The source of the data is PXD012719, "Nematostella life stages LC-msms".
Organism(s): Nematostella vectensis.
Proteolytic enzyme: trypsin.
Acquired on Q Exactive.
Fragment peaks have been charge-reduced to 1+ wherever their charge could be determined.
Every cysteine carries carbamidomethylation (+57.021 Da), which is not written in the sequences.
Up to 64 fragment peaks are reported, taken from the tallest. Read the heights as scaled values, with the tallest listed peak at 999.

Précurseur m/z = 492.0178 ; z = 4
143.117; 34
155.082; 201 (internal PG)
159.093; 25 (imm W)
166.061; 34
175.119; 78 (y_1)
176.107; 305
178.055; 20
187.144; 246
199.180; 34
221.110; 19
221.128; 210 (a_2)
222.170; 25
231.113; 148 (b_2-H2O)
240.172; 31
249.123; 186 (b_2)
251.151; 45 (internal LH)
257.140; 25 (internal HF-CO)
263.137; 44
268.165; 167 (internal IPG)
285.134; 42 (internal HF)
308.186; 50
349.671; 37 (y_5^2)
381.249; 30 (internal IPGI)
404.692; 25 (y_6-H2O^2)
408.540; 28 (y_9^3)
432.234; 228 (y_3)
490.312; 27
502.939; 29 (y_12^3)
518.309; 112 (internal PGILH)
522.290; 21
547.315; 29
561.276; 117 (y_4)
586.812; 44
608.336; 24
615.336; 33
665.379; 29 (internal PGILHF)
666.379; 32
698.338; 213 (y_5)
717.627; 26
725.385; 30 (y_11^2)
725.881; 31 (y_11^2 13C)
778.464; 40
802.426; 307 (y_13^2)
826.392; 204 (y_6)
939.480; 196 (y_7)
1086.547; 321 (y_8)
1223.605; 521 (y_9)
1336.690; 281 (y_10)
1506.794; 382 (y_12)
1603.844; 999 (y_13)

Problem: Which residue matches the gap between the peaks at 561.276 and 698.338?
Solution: With a residue mass of 137.059, histidine (H) matches the gap of 137.062.

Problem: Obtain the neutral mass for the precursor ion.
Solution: Result 1964.042 Da; calc: (m/z − 1.00728) × 4.

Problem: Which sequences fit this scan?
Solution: FTIPGILHFIQHEWAR (confidence 99%)

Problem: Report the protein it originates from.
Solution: Striatin N-terminal domain-containing protein (NEMVEDRAFT_v1g83462, A7RJ76), residues 2 to 17.

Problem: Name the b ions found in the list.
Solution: b2.